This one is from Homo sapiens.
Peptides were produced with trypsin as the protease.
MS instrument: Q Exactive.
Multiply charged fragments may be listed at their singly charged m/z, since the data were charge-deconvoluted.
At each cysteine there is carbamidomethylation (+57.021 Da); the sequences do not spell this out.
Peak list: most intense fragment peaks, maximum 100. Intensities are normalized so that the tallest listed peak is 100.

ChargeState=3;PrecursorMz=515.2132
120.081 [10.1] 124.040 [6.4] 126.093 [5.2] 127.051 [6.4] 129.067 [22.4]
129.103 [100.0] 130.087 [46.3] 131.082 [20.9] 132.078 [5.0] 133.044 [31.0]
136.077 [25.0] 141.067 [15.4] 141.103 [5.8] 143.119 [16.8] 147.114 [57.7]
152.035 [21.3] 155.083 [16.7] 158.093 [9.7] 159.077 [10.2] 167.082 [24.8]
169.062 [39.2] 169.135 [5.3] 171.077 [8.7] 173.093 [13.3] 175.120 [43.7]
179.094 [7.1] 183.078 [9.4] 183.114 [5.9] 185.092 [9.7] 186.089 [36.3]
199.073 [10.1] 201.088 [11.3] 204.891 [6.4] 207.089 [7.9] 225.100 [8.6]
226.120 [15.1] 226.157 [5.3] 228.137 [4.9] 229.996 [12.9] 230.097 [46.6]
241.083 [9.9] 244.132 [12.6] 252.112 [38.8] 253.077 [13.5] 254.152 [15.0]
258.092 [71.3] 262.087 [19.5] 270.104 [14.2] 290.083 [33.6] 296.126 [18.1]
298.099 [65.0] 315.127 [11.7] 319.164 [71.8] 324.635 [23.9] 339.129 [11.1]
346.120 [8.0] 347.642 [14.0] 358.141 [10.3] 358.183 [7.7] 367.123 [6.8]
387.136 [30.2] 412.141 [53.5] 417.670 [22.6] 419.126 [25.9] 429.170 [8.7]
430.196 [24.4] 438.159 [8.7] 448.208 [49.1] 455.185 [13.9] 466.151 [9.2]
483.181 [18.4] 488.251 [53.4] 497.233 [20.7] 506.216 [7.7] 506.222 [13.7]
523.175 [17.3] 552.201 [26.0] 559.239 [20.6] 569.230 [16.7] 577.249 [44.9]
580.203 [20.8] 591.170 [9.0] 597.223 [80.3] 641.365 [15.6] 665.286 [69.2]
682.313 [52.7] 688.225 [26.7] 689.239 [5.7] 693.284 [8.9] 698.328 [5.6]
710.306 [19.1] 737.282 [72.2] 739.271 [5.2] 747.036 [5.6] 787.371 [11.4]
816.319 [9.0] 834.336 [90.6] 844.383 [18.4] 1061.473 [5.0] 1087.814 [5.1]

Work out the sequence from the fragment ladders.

The precursor at m/z 515.2132, charge 3+, has a neutral mass of 1542.618 Da.

From a start of water plus a proton (19.018), the y ions read from the C-terminal end:
y1 147.114: +128.096 = K
y3 319.164: +172.050 = a gap, perhaps D + G
y4 448.208: +129.044 = E
y5 577.249: +129.041 = E
y6 737.282: +160.033 = C(+57.02)
y7 834.336: +97.054 = P
y9 1061.473: +227.137 = a gap, perhaps A + R, or L/I + N, or Q + V
Gap from the last y ion to MH+: 482.15 = an open gap

b ladder (N-terminus first), start = proton (1.007):
b2 186.089: +185.082 = a gap, perhaps A + N, or G + Q
b3 346.120: +160.031 = C(+57.02)
b4 483.181: +137.061 = H
b5 597.223: +114.042 = N
b6 710.306: +113.083 = L/I

Reading, N- to C-terminus: [gap 185.082]CHNLPCEE[gap 172.050]K (unresolved stretches are given as masses). L = Leu or Ile.

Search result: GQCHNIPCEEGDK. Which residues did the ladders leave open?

The gap of 185.082 is GQ, calculated 185.080.
The gap of 172.050 is GD, calculated 172.048.
The whole peptide comes to 1542.619 Da, against 1542.618 measured.

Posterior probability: 99%
Ions assigned:
m/z 129.103: y1-H2O
m/z 130.087: y1-NH3
m/z 133.044: C(cam) immonium
m/z 147.114: y1
m/z 158.093: a2
m/z 169.062: b2-NH3
m/z 186.089: b2
m/z 244.132: y2-H2O
m/z 319.164: y3
m/z 346.120: b3
m/z 387.136: int(PCE)
m/z 412.141: int(CHN)
m/z 417.670: y7^2
m/z 419.126: int(CEE)
m/z 430.196: y4-H2O
m/z 448.208: y4
m/z 455.185: a4
m/z 466.151: b4-NH3
m/z 483.181: b4
m/z 559.239: y5-H2O
m/z 569.230: a5
m/z 577.249: y5
m/z 580.203: b5-NH3
m/z 597.223: b5
m/z 682.313: a6
m/z 688.225: int(PCEEGD)
m/z 693.284: b6-NH3
m/z 710.306: b6
m/z 737.282: y6
m/z 816.319: y7-H2O
m/z 834.336: y7
m/z 1061.473: y9